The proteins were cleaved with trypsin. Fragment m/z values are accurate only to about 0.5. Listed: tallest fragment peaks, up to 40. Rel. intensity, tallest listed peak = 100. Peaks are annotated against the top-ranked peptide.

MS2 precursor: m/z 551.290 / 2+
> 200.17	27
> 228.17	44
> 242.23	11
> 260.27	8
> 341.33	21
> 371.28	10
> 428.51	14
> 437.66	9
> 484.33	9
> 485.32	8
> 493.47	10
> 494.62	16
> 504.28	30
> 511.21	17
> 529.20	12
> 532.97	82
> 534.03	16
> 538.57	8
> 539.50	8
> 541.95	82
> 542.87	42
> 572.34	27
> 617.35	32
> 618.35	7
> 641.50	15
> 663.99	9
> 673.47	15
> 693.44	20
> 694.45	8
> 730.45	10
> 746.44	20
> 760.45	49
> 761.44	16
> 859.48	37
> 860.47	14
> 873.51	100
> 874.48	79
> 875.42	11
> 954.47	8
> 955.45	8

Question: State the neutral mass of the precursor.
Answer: Multiplying (m/z − 1.00728) by 2 gives a neutral mass of 1100.565 Da.

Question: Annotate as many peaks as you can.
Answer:
260.27  y2
504.28  y4
617.35  y5
746.44  y6
874.48  y7
437.66  y7++
228.17  b2
955.45  b8
242.23  y2-H2O
371.28  y3-H2O
200.17  a2
541.95  p-H2O++
618.35  y5 isotope
875.42  y7 isotope

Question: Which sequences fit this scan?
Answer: LNQELDELK - fairly confident, 95%